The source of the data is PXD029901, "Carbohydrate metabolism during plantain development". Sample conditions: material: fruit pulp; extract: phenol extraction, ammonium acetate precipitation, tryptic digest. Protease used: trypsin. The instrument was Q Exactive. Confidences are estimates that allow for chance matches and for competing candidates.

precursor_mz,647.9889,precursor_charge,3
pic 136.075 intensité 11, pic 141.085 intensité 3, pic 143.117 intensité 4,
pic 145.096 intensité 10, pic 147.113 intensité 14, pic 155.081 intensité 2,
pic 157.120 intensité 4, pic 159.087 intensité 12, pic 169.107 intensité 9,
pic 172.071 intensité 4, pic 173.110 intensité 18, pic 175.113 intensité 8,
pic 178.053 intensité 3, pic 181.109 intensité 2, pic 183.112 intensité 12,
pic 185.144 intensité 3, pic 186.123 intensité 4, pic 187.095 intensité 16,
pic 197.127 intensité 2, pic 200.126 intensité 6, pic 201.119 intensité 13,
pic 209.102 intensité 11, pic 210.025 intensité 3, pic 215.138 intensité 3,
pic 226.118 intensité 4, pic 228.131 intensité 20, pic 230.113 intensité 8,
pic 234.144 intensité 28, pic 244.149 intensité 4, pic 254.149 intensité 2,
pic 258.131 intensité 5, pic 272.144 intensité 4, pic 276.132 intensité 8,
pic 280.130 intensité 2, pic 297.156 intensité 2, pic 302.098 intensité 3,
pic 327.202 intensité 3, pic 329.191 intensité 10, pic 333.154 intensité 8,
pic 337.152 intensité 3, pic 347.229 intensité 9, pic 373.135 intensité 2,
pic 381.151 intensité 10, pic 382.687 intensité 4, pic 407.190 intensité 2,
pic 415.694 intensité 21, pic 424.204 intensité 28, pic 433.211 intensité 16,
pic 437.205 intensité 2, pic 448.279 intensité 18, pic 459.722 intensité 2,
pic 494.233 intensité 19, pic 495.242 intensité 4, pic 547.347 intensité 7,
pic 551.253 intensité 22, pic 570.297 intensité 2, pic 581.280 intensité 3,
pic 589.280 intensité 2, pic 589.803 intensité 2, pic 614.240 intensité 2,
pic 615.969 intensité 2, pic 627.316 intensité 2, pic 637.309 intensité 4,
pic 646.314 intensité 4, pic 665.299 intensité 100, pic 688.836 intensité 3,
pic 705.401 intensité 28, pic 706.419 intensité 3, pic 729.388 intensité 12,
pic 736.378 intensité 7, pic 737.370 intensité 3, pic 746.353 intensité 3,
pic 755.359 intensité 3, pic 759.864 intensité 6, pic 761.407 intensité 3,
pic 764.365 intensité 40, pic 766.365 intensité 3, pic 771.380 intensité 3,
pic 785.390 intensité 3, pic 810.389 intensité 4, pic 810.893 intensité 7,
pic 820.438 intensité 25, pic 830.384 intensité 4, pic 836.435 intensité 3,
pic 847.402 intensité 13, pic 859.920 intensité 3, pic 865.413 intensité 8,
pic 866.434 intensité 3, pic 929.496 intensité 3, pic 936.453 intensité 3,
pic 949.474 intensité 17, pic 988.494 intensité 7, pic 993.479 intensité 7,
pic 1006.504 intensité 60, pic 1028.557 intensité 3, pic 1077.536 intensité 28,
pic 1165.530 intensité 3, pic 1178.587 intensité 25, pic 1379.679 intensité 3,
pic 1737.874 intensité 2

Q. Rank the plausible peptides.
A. HAGDLGNVTAGEDGTVTISK [99%]

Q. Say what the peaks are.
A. {"147.113": "y1+", "172.071": "GN internal", "181.109": "a2+", "197.127": "TI-H2O internal", "209.102": "b2+", "215.138": "TI internal", "230.113": "TAG internal", "234.144": "y2+", "276.132": "b6++", "302.098": "GED internal", "333.154": "b7++", "347.229": "y3+", "373.135": "AGED internal", "381.151": "b4+", "382.687": "b8++", "424.204": "b9-H2O++", "433.211": "b9++", "448.279": "y4+", "459.722": "b10-H2O++", "494.233": "b5+", "495.242": "y10-NH3++", "547.347": "y5+", "551.253": "b6+", "581.280": "y12-NH3++", "589.803": "y12++", "665.299": "b7+", "746.353": "b8-H2O+", "764.365": "b8+", "820.438": "y8+", "847.402": "b9-H2O+", "865.413": "b9+", "936.453": "b10+", "949.474": "y9+", "988.494": "y10-H2O+", "993.479": "b11+", "1006.504": "y10+", "1077.536": "y11+", "1178.587": "y12+"}